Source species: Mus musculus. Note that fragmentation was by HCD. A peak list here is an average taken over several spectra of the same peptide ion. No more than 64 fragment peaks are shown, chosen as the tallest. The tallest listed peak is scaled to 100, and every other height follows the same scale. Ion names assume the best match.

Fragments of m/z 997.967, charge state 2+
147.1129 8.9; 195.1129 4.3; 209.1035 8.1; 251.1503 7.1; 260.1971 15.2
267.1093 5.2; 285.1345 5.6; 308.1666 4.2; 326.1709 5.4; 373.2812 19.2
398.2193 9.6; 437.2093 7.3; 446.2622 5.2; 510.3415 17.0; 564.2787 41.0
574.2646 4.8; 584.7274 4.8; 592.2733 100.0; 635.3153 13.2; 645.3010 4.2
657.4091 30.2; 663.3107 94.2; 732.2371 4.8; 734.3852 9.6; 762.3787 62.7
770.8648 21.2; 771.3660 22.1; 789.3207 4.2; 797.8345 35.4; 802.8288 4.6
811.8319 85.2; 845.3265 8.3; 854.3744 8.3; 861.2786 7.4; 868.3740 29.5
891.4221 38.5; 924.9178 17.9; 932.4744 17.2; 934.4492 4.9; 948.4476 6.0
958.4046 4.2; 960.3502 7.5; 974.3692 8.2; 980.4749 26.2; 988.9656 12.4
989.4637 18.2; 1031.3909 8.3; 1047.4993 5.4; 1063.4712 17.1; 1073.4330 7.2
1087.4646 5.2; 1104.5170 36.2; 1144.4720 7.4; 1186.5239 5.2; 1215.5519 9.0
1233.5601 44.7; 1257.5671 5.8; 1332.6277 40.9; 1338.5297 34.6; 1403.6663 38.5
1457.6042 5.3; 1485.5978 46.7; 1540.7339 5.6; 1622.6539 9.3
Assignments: y1 = 147.1129 | y2 = 260.1971 | y3 = 373.2812 | y4 = 510.3415 | y5 = 657.4091 | y7 = 932.4744 | y8 = 1047.4993 | y9 = 1104.5170 | y10 = 1233.5601 | y11 = 1332.6277 | y12 = 1403.6663 | y13 = 1540.7339 | y13²⁺ = 770.8648 | b3 = 326.1709 | b5 = 592.2733 | b6 = 663.3107 | b7 = 762.3787 | b8 = 891.4221 | b9 = 948.4476 | b10 = 1063.4712 | b12 = 1338.5297 | b13 = 1485.5978 | b14 = 1622.6539 | b14²⁺ = 811.8319 | b15²⁺ = 868.3740 | b16²⁺ = 924.9178 | y10-H2O = 1215.5519 | b5-H2O = 574.2646 | b6-H2O = 645.3010 | b14-H2O²⁺ = 802.8288 | a5 = 564.2787 | a6 = 635.3153 | a7 = 734.3852 | a13 = 1457.6042 | precursor-H2O²⁺ = 988.9656 | precursor-NH3²⁺ = 989.4637 | int(HA) = 209.1035 | int(HI) = 251.1503 | int(EH) = 267.1093 | int(FH) = 285.1345 | int(HAV) = 308.1666 | int(FHI) = 398.2193 | int(EHAV) = 437.2093 | y13²⁺ iso1 = 771.3660
Suggested sequence: Q[Gln->pyro-Glu]LTEHAVEGDC[Carbamidomethyl]DFHILK
How sure: near certain
Mods: cyclisation to pyroglutamate on Q1 and carbamidomethylation on C11
Molecular formula: C87H131N23O29S
Protein match: Alpha-2-HS-glycoprotein (Ahsg, P29699)
Position in protein: 104-120
Species: Mus musculus
Stretches of unproven order: Q1-T3, C11-D12